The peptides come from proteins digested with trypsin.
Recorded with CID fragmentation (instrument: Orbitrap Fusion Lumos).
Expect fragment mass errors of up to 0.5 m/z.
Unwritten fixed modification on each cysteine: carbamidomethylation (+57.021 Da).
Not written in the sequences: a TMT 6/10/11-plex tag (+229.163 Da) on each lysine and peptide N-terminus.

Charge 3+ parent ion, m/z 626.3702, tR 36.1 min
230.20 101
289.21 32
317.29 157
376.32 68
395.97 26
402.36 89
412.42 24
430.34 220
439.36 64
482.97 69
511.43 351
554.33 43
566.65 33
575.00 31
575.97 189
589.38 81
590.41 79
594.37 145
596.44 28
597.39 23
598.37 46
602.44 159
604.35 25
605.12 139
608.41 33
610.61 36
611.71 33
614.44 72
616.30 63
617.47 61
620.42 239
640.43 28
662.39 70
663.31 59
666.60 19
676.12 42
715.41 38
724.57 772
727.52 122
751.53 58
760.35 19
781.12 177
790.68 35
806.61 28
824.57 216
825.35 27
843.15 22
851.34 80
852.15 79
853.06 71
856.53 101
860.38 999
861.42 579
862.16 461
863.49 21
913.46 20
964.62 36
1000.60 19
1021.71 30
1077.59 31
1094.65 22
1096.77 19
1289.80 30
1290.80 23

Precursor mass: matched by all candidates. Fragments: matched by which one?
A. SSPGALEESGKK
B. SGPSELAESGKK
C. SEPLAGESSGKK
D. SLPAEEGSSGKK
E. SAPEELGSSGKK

Candidate D. Matched ions (b and y): 8 for A, 9 for B, 14 for C, 21 for D and 15 for E.

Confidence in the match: 99%
Annotated peaks:
a1: 289.21
b1: 317.29
y1: 376.32
y3(2+): 395.97
a2: 402.36
b2-H2O: 412.42
b2: 430.34
y4(2+): 439.36
y5(2+): 482.97
y6(2+): 511.43
y7(2+): 575.97
b4: 598.37
prec-H2O(3+): 620.42
y8(2+): 640.43
y9(2+): 676.12
y10(2+): 724.57
b5: 727.52
b11(2+): 751.53
y11(2+): 781.12
y3: 790.68
b6: 856.53
b7: 913.46
y5: 964.62
b8: 1000.60
y6: 1021.71